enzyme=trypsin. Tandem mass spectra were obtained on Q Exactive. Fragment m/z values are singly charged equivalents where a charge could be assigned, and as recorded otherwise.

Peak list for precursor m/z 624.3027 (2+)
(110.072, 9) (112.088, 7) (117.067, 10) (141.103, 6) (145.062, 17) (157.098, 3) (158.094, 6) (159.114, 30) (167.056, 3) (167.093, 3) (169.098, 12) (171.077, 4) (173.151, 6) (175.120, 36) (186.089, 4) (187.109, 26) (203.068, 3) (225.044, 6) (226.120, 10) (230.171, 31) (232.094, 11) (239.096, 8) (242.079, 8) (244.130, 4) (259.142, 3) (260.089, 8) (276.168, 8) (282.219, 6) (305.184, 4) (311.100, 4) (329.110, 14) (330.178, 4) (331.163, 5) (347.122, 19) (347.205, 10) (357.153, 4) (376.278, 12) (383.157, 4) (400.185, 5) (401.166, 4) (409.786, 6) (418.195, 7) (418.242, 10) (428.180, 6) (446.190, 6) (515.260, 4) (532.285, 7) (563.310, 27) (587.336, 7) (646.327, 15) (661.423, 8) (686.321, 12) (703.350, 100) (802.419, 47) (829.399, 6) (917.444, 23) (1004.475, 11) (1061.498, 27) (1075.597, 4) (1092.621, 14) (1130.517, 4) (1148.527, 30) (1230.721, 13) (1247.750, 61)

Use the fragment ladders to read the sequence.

The precursor m/z of 624.3027 at charge 2+ translates to a neutral mass of 1246.591 Da.

We read the y series from the C-terminus, starting from water plus a proton (19.018):
y1 175.120: +156.102 = R
y2 276.168: +101.048 = T
y3 347.205: +71.037 = A
y4 418.242: +71.037 = A
y5 532.285: +114.043 = N
y6 646.327: +114.042 = N
y7 703.350: +57.023 = G
y8 802.419: +99.069 = V
y9 917.444: +115.025 = D
y10 1004.475: +87.031 = S
y11 1061.498: +57.023 = G
y12 1148.527: +87.029 = S
Subtract the last y ion from the whole peptide (MH+): 99.07 = V

b-ion ladder, read starting at the N-terminus, from a single proton (1.007):
b2 187.109: +186.102 = perhaps S + V (order unknown)
b3 244.130: +57.021 = G
b4 331.163: +87.033 = S
b5 446.190: +115.027 = D

VSGSDVGNNAATR is the matched peptide, and its calculated mass is 1246.590 Da.

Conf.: secure
Labelled peaks: 175.12 -> y1, 276.17 -> y2, 347.21 -> y3, 418.24 -> y4, 532.29 -> y5, 646.33 -> y6, 703.35 -> y7, 802.42 -> y8, 917.44 -> y9, 1004.48 -> y10, 1061.50 -> y11, 1148.53 -> y12, 187.11 -> b2, 244.13 -> b3, 331.16 -> b4, 446.19 -> b5, 158.09 -> y1-NH3, 259.14 -> y2-NH3, 330.18 -> y3-NH3, 515.26 -> y5-NH3, 686.32 -> y7-NH3, 1130.52 -> y12-H2O, 169.10 -> b2-H2O, 226.12 -> b3-H2O, 428.18 -> b5-H2O, 159.11 -> a2, 418.20 -> a5, 117.07 -> SG-CO internal, 145.06 -> SG internal, 157.10 -> VG internal, 186.09 -> NA internal, 203.07 -> SD internal, 232.09 -> SGS internal, 242.08 -> GSD-H2O internal, 260.09 -> GSD internal, 347.12 -> SGSD internal, 357.15 -> GNNA internal, 112.09 -> R-NH3 immonium